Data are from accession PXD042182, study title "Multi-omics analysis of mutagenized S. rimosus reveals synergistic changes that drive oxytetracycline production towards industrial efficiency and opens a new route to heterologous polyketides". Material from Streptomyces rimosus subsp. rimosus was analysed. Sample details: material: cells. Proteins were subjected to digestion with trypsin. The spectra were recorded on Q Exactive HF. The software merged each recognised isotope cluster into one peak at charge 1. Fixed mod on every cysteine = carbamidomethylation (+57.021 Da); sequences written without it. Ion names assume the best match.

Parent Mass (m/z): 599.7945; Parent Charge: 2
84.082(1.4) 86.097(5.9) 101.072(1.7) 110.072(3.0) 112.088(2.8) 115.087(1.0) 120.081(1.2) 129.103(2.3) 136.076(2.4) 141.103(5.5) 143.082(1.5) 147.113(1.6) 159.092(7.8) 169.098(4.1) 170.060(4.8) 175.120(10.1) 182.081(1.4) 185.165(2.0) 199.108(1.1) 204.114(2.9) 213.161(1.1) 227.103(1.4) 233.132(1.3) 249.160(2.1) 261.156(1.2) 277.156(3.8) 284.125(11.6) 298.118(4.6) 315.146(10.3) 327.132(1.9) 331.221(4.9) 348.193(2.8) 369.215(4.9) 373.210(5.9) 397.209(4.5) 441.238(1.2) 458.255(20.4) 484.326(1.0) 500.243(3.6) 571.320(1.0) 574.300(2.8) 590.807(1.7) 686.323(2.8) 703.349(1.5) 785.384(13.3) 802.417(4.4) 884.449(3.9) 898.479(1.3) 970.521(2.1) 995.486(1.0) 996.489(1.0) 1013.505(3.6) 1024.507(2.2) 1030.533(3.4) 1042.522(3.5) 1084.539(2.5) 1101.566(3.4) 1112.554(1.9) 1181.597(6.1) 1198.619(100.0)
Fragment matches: y1 at 147.113 | y2 at 261.156 | y7 at 785.384 | y8 at 884.449 | b2 at 315.146 | y1-18 at 129.103 | y9-17 at 995.486 | b2-17 at 298.118 | Imm-K-17 at 84.082 | Imm-Q at 101.072 | Imm-W at 159.092 | y9-17 isotope at 996.489
Potential peptides:
* WQVPNDPTNK | highly likely, 90%
Mods: none | Explained intensity: 16% | Bond coverage: 4 of 9 | Protein match: UPF0182 protein SRIMR7_13485 (SRIMR7_13485, A0ABY3YYN7) | Stretches of unproven order: W1-Q2, P4-T8